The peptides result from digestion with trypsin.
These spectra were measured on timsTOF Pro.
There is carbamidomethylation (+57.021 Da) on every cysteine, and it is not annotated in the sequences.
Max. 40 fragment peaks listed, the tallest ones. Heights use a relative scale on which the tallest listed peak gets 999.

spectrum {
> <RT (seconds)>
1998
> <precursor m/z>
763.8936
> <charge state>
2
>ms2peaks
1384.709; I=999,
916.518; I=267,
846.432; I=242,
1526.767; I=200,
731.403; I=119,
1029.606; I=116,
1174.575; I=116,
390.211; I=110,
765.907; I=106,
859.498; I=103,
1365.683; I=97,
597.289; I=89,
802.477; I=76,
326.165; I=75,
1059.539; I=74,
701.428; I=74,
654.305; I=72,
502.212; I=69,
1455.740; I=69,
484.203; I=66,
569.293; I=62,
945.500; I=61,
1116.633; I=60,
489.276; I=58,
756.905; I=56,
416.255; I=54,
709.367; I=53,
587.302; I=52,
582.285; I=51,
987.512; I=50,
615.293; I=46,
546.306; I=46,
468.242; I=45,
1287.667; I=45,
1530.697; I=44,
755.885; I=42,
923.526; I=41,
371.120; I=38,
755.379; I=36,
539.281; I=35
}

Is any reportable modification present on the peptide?
No modifications to list.

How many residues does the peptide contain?
Number of residues: 14.

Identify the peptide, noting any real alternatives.
AAPLDNVDSVELQR
Assignment confidence: confident

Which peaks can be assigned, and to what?
y12 = 1384.709, y7 = 846.432, parent = 1526.767, y6 = 731.403, y10 = 1174.575, y9 = 1059.539, int. PLDNVD = 654.305, y13 = 1455.740, y8 = 945.500, y3 = 416.255, b6 = 582.285, b5 = 468.242, y11 = 1287.667, parent-NH3^2 13C = 755.885, parent-NH3^2 = 755.379, int. PLDNV = 539.281